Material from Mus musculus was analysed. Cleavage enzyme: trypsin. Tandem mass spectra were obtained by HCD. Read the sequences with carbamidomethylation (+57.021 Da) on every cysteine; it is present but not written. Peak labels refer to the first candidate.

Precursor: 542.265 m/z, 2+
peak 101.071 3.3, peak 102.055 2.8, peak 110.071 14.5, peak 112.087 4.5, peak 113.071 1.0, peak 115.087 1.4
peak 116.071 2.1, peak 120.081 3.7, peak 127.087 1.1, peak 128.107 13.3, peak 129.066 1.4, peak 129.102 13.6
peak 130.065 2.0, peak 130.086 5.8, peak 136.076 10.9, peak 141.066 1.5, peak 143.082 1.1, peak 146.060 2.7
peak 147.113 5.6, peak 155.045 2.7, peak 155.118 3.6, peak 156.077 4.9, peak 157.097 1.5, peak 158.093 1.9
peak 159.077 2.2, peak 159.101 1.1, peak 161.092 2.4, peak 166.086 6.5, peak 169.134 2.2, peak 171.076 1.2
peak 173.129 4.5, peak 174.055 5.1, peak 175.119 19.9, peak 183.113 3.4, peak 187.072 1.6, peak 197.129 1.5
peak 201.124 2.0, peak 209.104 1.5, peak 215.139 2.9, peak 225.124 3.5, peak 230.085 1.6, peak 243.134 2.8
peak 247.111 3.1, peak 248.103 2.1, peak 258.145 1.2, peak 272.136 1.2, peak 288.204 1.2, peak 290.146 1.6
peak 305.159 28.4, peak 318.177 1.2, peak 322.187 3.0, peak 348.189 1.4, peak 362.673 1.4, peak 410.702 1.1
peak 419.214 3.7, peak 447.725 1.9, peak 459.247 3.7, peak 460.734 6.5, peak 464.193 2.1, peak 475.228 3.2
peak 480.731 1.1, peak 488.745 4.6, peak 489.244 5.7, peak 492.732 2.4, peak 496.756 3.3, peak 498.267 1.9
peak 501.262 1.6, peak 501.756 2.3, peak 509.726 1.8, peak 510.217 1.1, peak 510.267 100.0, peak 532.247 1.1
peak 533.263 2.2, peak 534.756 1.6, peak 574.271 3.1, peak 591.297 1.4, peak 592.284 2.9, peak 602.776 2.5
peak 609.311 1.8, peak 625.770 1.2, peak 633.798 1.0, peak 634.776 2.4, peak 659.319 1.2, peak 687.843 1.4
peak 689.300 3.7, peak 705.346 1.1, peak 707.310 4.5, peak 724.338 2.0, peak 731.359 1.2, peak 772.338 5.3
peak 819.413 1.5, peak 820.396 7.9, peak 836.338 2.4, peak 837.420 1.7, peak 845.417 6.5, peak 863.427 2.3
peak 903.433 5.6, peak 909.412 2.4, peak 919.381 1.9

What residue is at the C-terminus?
Arginine, written R.

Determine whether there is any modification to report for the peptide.
Yes, specifically oxidation on M2.

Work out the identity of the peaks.
175.119 y1, 290.146 y2, 609.311 y4, 305.159 y4(2+), 724.338 y5, 362.673 y5(2+), 837.420 y6, 419.214 y6(2+), 492.732 y7(2+), 247.111 b2, 909.412 b7, 158.093 y1-17, 272.136 y2-18, 591.297 y4-18, 592.284 y4-17, 707.310 y5-17, 819.413 y6-18, 820.396 y6-17, 410.702 y6-17(2+), 460.734 y7-64(2+), 183.113 b2-64, 845.417 b7-64, 510.267 precursor-64(2+), 533.263 precursor-18(2+), 112.087 immonium R-17, 136.076 immonium Y

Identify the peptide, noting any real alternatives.
VM[+15.9949]LDYRDR
Conf.: 0.99